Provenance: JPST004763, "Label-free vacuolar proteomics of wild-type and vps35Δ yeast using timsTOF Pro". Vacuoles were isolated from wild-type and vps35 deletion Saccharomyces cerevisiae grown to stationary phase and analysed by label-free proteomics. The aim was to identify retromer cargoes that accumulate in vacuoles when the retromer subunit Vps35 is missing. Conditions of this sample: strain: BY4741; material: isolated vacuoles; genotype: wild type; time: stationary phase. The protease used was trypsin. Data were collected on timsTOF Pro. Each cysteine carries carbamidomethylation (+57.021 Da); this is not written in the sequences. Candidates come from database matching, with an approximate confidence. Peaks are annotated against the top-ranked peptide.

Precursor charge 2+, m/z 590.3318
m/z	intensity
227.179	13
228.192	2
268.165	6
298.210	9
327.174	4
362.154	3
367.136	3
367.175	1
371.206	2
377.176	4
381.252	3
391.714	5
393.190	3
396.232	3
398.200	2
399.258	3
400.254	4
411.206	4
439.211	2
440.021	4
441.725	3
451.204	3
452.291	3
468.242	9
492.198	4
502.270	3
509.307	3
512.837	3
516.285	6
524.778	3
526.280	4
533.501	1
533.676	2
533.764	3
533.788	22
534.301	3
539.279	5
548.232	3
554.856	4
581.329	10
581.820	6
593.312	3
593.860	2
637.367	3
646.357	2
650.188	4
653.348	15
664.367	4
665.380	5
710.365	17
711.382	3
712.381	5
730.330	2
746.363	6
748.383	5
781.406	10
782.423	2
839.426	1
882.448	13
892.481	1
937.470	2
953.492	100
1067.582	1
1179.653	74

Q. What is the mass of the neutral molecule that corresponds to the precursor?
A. The expression (m/z − 1.00728) × 2 evaluates to 1178.649 Da.

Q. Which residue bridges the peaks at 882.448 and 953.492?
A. A residue mass of 71.037, that of alanine (A), matches the observed gap of 71.044.

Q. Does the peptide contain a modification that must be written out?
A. The answer is no.

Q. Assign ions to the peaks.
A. [(516.285, "y4"), (653.348, "y5"), (327.174, "y5^2"), (710.365, "y6"), (781.406, "y7"), (882.448, "y8"), (441.725, "y8^2"), (953.492, "y9"), (533.788, "y10^2"), (227.179, "b2"), (298.210, "b3"), (399.258, "b4"), (664.367, "b7"), (371.206, "y3-17"), (468.242, "y9-18^2"), (524.778, "y10-18^2"), (381.252, "b4-18"), (452.291, "b5-18"), (509.307, "b6-18"), (646.357, "b7-18"), (581.329, "prec-18^2"), (581.820, "prec-17^2"), (1179.653, "prec")]

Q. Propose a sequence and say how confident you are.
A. LLATAGHQNVR [99%]

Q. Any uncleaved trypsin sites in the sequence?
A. No site was missed.